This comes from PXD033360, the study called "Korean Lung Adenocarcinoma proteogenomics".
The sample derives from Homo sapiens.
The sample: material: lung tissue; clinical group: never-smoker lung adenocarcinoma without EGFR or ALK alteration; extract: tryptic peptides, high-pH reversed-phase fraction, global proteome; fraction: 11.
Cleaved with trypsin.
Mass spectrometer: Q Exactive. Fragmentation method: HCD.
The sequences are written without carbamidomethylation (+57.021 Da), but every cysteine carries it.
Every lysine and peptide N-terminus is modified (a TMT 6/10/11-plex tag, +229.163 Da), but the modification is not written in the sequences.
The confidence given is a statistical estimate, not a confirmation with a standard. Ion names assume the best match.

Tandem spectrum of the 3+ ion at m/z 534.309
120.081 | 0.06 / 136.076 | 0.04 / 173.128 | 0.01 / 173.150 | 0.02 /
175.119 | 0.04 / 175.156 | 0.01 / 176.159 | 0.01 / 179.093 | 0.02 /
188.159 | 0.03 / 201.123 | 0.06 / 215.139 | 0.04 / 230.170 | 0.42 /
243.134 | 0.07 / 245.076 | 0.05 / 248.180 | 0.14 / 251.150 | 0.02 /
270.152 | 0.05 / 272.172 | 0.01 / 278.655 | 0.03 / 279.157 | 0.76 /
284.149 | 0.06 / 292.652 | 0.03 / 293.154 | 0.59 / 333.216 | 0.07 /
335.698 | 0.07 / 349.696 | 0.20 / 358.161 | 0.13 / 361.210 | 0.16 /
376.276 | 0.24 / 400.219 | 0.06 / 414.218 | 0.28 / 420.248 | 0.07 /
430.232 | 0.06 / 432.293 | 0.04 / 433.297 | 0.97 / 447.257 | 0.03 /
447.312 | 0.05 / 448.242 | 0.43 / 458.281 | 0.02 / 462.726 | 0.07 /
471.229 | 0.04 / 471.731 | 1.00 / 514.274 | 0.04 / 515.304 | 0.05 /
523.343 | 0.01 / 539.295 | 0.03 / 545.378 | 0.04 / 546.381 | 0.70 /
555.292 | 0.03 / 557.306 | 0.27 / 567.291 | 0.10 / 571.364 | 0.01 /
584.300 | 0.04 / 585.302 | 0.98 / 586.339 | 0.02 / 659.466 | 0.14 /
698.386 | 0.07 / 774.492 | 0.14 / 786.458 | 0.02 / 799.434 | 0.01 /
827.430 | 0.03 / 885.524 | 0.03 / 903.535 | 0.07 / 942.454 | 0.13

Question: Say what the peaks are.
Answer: 376.28 y1 +K, 433.30 y2 +G, 546.38 y3 +L, 659.47 y4 +I, 774.49 y5 +D, 903.54 y6 +E, 361.21 b1 +M, 448.24 b2 +S, 585.30 b3 +H, 293.15 b3^2+, 698.39 b4 +L, 349.70 b4^2+, 827.43 b5 +E, 414.22 b5^2+, 942.45 b6 +D, 471.73 b6^2+, 885.52 y6-H2O, 430.23 b2-H2O, 567.29 b3-H2O, 284.15 b3-H2O^2+, 462.73 b6-H2O^2+, 333.22 a1, 420.25 a2, 557.31 a3, 799.43 a5, 215.14 internal-LE-CO, 243.13 internal-LE, 245.08 internal-ED, 251.15 internal-HL, 358.16 internal-LED, 230.17 cleaved tag

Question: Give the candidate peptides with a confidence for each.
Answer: MSHLEDILGK
Match confidence: confident

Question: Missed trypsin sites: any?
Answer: No missed cleavages.

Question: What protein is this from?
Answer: SUN domain-containing protein 1 (SUN1, O94901), residues 435 to 444.

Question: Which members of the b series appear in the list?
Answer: b1, b2, b3, b4, b5 and b6.